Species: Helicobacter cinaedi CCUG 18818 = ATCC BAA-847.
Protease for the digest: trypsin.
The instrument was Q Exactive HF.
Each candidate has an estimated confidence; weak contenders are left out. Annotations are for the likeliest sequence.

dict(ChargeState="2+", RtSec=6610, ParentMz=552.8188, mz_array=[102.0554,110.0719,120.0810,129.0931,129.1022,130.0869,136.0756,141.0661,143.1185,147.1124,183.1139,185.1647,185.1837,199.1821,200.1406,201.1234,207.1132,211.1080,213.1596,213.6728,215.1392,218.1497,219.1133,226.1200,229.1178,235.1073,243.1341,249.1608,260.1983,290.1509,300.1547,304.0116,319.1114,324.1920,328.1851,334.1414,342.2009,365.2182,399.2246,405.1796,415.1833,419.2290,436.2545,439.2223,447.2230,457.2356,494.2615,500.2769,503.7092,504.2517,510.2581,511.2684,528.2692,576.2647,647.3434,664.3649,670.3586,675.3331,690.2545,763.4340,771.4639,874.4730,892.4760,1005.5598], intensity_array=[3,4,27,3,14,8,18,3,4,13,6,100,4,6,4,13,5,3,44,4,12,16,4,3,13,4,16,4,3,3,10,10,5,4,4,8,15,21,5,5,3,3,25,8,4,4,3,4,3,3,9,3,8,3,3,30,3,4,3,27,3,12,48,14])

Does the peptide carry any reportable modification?
No modification to report.

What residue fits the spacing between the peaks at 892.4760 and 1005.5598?
Difference 113.0838, in line with leucine or isoleucine (L/I) (residue mass 113.0841).

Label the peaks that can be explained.
147.1124 y1
218.1497 y2
365.2182 y3
436.2545 y4
664.3649 y6
763.4340 y7
892.4760 y8
1005.5598 y9
213.1596 b2
342.2009 b3
129.1022 y1-H2O
130.0869 y1-NH3
200.1406 y2-H2O
201.1234 y2-NH3
419.2290 y4-NH3
647.3434 y6-NH3
874.4730 y8-H2O
324.1920 b3-H2O
185.1647 a2
211.1080 EV-H2O internal
215.1392 LE-CO internal
219.1133 AF internal
229.1178 EV internal
243.1341 LE internal
290.1509 AFA internal
300.1547 LDA internal
328.1851 VLD internal
334.1414 DAF internal
399.2246 VLDA internal
405.1796 DAFA internal
447.2230 LDAF internal
102.0554 Imm-E
120.0810 Imm-F

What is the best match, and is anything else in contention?
VLEVLDAFAK
ID confidence: 99%

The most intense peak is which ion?
m/z 185.1647, ion a2, the first 2 residues (VL), charge 1+, minus CO.

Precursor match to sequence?
The calculated m/z is 552.8186, so the error is +0.3 ppm.

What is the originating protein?
Anthranilate phosphoribosyltransferase (trpD, A0AAI8MMU8), residues 521 to 530.